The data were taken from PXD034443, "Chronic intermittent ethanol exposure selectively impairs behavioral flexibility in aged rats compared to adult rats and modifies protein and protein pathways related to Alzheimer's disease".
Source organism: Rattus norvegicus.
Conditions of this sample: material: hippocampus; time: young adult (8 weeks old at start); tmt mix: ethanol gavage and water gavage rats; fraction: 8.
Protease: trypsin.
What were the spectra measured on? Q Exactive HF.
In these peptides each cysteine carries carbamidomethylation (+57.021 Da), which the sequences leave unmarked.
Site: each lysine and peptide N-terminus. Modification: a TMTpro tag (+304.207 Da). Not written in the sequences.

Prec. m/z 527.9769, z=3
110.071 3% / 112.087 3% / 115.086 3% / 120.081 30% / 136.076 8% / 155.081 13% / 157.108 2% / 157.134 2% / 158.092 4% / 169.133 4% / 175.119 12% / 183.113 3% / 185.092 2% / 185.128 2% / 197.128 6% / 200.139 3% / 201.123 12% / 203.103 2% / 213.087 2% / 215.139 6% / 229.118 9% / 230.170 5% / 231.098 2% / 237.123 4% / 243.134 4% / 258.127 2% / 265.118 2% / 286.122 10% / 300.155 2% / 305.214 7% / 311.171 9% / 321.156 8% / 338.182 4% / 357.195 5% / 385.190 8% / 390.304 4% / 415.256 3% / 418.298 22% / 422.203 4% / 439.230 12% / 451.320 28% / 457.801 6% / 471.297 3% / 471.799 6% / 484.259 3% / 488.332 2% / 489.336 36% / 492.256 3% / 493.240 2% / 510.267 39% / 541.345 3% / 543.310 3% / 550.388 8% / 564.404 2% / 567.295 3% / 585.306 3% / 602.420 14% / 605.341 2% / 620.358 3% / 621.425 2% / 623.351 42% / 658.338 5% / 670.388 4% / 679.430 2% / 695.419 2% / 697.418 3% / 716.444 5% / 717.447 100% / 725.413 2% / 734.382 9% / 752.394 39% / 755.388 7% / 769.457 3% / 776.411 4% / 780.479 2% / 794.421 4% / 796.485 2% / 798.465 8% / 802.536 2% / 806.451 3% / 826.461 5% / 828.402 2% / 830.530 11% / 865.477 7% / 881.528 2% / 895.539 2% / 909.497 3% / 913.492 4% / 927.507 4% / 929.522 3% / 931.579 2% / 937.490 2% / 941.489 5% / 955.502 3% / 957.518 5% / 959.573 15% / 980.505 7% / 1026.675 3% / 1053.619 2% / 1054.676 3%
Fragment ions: immonium R-NH3 = 112.087 | immonium Y = 136.076 | y1-H2O = 157.108 | internal AL-CO = 157.134 | y1-NH3 = 158.092 | y1 = 175.119 | internal AL = 185.128 | internal LD-CO = 201.123 | internal IE-CO = 215.139 | internal LD = 229.118 | internal TY-CO = 237.123 | internal IE = 243.134 | internal TY = 265.118 | internal ALD = 300.155 | whole tag = 305.214 | y2-NH3 = 321.156 | y2 = 338.182 | a1 = 390.304 | b1 = 418.298 | y3-NH3 = 422.203 | y3 = 439.230 | b2 = 489.336 | y4-H2O = 492.256 | y4-NH3 = 493.240 | y4 = 510.267 | b3 = 602.420 | y5-H2O = 605.341 | y5 = 623.351 | b4 = 717.447 | y6-H2O = 734.382 | y6 = 752.394 | a5 = 802.536 | b5 = 830.530 | y7 = 865.477 | a6 = 931.579 | b6 = 959.573 | y8 = 980.505
Likeliest peptide: LALDIEIATYR (0.50) or LALDLEIATYR (0.50)
I/L variants: identical fragment masses.
Neutral mass: 1580.909 Da